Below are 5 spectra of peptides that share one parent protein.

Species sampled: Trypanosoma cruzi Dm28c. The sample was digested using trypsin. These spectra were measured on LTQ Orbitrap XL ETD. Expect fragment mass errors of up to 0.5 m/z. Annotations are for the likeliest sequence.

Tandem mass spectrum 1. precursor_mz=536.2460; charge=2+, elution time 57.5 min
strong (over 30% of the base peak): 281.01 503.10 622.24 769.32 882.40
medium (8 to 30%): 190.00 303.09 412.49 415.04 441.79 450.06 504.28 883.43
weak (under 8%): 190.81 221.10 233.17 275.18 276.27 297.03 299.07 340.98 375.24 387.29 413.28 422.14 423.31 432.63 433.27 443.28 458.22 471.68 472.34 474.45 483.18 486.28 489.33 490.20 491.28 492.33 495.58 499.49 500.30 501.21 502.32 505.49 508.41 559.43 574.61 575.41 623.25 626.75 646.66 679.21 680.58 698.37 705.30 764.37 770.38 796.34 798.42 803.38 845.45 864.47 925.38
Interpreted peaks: 375.24 [y3]; 622.24 [y5]; 769.32 [y6]; 882.40 [y7]; 441.79 [y7++]; 190.00 [b1]; 303.09 [b2]; 450.06 [b3]; 796.34 [b6]; 925.38 [b7]; 864.47 [y7-H2O]; 679.21 [b5-H2O]; 275.18 [a2]; 422.14 [a3]; 623.25 [y5 isotope]; 770.38 [y6 isotope]; 883.43 [y7 isotope]
Candidate: [Acetyl]-M[Oxidation]LFSC[Carbamidomethyl]VEK 99%

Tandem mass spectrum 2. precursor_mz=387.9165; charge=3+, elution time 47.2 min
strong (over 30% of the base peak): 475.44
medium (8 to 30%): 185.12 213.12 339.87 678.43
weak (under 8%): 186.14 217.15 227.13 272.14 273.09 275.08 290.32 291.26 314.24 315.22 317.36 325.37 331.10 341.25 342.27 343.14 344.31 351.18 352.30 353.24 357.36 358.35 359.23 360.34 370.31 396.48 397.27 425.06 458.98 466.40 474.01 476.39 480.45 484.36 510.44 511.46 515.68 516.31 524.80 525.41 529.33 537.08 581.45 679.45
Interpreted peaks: 678.43 [y6]; 339.87 [y6++]; 425.06 [y8++]; 475.44 [y9++]; 524.80 [y10++]; 213.12 [b2]; 353.24 [b4-H2O]; 185.12 [a2]; 679.45 [y6 isotope]
Candidate: LVTGIPAIHIK 99%

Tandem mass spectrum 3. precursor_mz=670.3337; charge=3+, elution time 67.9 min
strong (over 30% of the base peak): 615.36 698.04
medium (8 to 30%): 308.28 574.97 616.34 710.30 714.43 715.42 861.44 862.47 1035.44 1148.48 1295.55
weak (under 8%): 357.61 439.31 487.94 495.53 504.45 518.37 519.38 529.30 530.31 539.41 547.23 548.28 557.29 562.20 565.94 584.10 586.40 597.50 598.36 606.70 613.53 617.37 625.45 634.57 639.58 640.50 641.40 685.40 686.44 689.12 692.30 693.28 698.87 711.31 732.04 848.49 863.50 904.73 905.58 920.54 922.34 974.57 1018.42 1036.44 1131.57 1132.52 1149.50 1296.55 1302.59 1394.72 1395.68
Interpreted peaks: 615.36 [y5]; 308.28 [y5++]; 714.43 [y6]; 974.57 [y8]; 487.94 [y8++]; 732.04 [y12++]; 547.23 [b5]; 710.30 [b6]; 922.34 [b8]; 1035.44 [b9]; 1148.48 [b10]; 574.97 [b10++]; 1295.55 [b11]; 1394.72 [b12]; 698.04 [b12++]; 692.30 [b6-H2O]; 1018.42 [b9-NH3]; 616.34 [y5 isotope]; 711.31 [b6 isotope]; 715.42 [y6 isotope]; 1036.44 [b9 isotope]; 1149.50 [b10 isotope]; 1296.55 [b11 isotope]; 1395.68 [b12 isotope]
Candidate: SNSEEYPDILFVPTLER 99%

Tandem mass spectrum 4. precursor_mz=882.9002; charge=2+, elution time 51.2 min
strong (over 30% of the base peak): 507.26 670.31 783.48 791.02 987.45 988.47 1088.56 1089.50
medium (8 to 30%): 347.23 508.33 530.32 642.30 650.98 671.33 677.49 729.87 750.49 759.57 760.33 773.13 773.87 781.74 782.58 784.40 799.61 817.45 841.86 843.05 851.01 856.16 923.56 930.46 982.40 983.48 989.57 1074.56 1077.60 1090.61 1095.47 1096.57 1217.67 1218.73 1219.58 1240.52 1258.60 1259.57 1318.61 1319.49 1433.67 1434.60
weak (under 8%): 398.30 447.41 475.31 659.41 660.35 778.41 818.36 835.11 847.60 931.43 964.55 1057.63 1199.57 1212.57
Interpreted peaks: 347.23 [y3]; 507.26 [y4]; 670.31 [y5]; 783.48 [y6]; 930.46 [y7]; 987.45 [y8]; 1088.56 [y9]; 1217.67 [y10]; 1318.61 [y11]; 1433.67 [y12]; 791.02 [y13++]; 447.41 [b4]; 677.49 [b6]; 778.41 [b7]; 982.40 [b9]; 1095.47 [b10]; 1258.60 [b11]; 1199.57 [y10-H2O]; 650.98 [y11-H2O++]; 530.32 [b5-H2O]; 659.41 [b6-H2O]; 760.33 [b7-H2O]; 817.45 [b8-H2O]; 964.55 [b9-H2O]; 1077.60 [b10-H2O]; 1240.52 [b11-H2O]; 508.33 [y4 isotope]; 671.33 [y5 isotope]; 784.40 [y6 isotope]; 931.43 [y7 isotope]; 988.47 [y8 isotope]; 1089.50 [y9 isotope]; 1096.57 [b10 isotope]; 1218.73 [y10 isotope]; 1259.57 [b11 isotope]; 1319.49 [y11 isotope]; 1434.60 [y12 isotope]
Candidate: IAFDTETGM[Oxidation]LYC[Carbamidomethyl]TAR 99%

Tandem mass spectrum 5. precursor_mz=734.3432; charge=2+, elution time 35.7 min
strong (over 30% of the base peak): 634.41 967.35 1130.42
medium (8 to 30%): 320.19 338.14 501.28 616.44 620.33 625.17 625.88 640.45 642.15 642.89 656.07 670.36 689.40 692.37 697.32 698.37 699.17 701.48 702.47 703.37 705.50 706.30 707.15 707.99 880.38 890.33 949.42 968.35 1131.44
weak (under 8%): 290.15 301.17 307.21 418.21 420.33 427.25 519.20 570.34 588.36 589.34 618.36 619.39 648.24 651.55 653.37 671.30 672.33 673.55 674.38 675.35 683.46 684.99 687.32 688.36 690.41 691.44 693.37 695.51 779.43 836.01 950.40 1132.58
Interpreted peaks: 420.33 [y4]; 519.20 [y5]; 648.24 [y6]; 779.43 [y7]; 880.38 [y8]; 967.35 [y9]; 1130.42 [y10]; 634.41 [y11++]; 338.14 [b3]; 501.28 [b4]; 588.36 [b5]; 689.40 [b6]; 949.42 [b8]; 320.19 [b3-H2O]; 570.34 [b5-H2O]; 968.35 [y9 isotope]; 1131.44 [y10 isotope]
Candidate: SLHYSTMEVDASK 99%

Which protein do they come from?
Uncharacterized protein (TCDM_10537, V5D2Y5).

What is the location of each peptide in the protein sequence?
MLFSCVEK (1-8), IAFDTETGMLYCTAR (21-35), LVTGIPAIHIK (239-249), SLHYSTMEVDASK (250-262), SNSEEYPDILFVPTLER (278-294).

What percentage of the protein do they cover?
covered=64; length=458 residues; coverage=14%